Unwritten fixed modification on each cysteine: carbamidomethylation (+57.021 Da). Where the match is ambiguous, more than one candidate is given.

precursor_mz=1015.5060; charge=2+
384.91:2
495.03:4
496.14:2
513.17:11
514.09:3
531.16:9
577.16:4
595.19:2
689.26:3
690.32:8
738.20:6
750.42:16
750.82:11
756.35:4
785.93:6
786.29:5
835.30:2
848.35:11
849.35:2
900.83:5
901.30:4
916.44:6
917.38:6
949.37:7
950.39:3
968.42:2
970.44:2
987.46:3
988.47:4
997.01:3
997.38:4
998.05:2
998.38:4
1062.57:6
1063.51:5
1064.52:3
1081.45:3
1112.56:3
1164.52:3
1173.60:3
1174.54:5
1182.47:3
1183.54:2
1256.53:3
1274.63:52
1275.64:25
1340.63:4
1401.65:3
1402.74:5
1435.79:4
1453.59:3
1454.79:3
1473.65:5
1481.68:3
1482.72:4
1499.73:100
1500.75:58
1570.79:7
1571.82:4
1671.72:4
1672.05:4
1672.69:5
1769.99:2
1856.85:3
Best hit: TQETAPQPDLTGTLSDISR
Confidence in the match: high
Next best: none
Mods: none | Formula: C84H140N24O34 | Precursor error: +0.5 ppm | Explained intensity: 75% | Cleavages seen: 10 of 18 | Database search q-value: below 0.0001 | Residues the ladder does not order: T1-E3, P8-D9, G12-T13, S15-R19
Ion assignments: 1499.73 [y14], 1500.75 [y14 iso1], 1274.63 [y12], 1275.64 [y12 iso1], 750.42 [y14^2], 513.17 [b5-18], 848.35 [y8], 531.16 [b5], 690.32 [y6], 1570.79 [y15], 949.37 [y9], 785.93 [y15^2], 1062.57 [y10], 1402.74 [y13], 1482.72 [y14-17], 1571.82 [y15 iso1], 1340.63 [b13], 1671.72 [y16], 756.35 [b7], 577.16 [y5], 1435.79 [b14-18], 1481.68 [y14-18], 1256.53 [y12-18], 1182.47 [b11], 1453.59 [b14], 1081.45 [b10], 1454.79 [b14 iso1], 1164.52 [b11-18], 968.42 [b9], 1183.54 [b11 iso1], 835.30 [b8-18], 849.35 [y8 iso1]

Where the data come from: The sample was sourced from Rhizobium cf. leguminosarum. Conditions of this sample: material: whole cell lysate; treatment: sulfoquinovose. Protease: trypsin. Instrument used: LTQ Orbitrap Elite. Fragmentation used: CID. Fragments were measured at unit resolution, so match them within 0.5 m/z.